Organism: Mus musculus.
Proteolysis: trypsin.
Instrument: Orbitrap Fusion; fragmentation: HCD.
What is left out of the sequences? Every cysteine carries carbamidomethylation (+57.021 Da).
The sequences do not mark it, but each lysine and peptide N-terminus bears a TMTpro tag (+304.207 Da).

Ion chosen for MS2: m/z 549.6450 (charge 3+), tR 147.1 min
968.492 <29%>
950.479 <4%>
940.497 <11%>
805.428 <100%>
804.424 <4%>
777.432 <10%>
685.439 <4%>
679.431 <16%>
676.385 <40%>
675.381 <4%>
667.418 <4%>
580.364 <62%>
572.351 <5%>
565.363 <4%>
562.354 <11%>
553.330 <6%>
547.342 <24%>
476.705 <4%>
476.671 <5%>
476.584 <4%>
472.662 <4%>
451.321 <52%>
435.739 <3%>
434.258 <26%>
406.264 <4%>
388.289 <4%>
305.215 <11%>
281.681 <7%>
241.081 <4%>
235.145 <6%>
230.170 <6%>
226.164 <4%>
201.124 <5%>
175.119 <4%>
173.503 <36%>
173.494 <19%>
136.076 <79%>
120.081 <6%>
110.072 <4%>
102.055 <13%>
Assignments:
102.055	immonium E
136.076	immonium Y
226.164	y1^2+
281.681	y2-18^2+
305.215	tag ion
406.264	a1
434.258	b1
451.321	y1
547.342	b2
562.354	y2-18
580.364	y2
676.385	b3
679.431	y3
777.432	a4
805.428	b4
940.497	a5
950.479	b5-18
968.492	b5
Match: ELEEYVEK
Confidence: 99%
Modifications: only the fixed ones | Explained intensity: 78% | Source protein: Cleavage and polyadenylation specificity factor subunit 2 (Cpsf2, O35218)